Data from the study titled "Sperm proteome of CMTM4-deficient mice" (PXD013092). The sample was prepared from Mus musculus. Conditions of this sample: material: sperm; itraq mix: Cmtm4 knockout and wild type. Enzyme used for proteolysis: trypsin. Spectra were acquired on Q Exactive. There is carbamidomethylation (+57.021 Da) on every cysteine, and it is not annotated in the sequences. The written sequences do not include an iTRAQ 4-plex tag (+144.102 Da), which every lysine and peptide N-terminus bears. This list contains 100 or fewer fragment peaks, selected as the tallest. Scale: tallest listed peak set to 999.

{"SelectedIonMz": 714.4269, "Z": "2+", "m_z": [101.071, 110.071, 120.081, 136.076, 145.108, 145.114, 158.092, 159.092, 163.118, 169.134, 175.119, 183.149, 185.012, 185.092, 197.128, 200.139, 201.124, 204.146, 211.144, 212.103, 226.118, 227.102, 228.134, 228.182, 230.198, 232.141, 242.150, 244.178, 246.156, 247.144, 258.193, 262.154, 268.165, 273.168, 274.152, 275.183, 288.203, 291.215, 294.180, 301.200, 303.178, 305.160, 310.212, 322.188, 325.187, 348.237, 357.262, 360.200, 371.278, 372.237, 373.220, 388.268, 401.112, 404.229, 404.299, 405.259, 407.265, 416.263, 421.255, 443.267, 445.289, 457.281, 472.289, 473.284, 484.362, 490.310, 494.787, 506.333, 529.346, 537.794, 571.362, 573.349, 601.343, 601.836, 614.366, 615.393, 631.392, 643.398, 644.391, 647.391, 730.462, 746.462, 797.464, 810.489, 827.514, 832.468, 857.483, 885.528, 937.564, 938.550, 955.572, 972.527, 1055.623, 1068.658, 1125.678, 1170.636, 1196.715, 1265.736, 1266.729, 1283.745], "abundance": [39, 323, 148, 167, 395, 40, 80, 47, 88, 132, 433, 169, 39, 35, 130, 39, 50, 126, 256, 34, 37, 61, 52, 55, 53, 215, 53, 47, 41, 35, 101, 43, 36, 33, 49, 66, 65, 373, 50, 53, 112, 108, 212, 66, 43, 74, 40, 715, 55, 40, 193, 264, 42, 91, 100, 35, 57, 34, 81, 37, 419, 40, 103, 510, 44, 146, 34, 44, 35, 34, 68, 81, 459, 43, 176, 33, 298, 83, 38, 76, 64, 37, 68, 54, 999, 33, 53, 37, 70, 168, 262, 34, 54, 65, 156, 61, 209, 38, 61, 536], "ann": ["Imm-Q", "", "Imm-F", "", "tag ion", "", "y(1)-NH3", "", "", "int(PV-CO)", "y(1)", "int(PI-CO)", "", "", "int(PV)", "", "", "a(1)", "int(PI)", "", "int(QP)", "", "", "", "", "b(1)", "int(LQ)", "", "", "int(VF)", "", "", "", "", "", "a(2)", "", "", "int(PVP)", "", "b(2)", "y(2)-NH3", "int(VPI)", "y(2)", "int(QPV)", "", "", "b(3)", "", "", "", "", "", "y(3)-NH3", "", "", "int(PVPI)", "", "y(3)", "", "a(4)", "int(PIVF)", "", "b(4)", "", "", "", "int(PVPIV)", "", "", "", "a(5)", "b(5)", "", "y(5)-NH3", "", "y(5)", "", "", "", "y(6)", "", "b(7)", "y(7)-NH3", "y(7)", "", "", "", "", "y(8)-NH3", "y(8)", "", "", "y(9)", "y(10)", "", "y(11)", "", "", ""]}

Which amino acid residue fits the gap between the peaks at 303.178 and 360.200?
The match is glycine (G): gap 57.022, residue mass 57.021.

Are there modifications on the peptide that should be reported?
None.

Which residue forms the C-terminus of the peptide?
Arginine [R].

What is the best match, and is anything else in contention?
SAGLQPVPIVFR
Match probability: 0.99

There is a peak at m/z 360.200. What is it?
At m/z 360.200: b(3), corresponding to the first 3 residues (SAG), charge 1+.